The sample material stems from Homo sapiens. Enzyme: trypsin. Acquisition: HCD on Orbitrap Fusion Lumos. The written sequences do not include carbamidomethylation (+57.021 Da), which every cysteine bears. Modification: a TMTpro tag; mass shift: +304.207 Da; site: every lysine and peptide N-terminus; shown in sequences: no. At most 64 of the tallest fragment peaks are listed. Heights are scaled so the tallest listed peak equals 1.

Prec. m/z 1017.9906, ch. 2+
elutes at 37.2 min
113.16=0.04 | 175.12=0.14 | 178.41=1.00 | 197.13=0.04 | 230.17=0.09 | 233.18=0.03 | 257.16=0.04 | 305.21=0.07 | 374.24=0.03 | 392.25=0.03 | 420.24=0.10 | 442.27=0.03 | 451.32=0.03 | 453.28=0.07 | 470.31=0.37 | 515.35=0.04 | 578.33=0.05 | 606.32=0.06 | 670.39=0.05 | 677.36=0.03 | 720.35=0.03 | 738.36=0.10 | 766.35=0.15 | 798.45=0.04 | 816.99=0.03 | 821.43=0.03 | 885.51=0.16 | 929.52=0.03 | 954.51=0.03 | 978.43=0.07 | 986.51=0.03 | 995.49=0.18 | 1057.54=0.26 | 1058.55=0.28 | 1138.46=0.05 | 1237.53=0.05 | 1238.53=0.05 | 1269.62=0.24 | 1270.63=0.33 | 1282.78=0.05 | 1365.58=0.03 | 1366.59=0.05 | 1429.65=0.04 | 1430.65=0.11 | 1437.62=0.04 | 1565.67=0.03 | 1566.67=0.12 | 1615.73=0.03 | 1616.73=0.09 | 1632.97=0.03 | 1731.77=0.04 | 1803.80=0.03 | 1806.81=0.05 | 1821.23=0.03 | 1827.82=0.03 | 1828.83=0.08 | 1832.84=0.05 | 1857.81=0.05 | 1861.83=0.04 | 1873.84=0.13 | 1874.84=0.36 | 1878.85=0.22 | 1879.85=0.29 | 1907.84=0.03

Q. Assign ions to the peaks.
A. y1+ = 175.12, y2-NH3+ = 257.16, whole tag = 305.21, a1+ = 392.25, b1+ = 420.24, y4-NH3+ = 453.28, y4+ = 470.31, a2+ = 578.33, b2+ = 606.32, y6+ = 670.39, a3+ = 738.36, b3+ = 766.35, y7+ = 798.45, b5+ = 978.43, y9+ = 1057.54, y9+ isotope = 1058.55, b6+ = 1138.46, b7+ = 1237.53, b7+ isotope = 1238.53, y11+ = 1269.62, y11+ isotope = 1270.63, b8+ = 1365.58, y12+ = 1429.65, b10+ = 1565.67, y13+ = 1615.73

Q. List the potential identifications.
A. {"S(fo)WCPDCVQAEPVVR": "90%"}

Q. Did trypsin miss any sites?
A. No missed sites.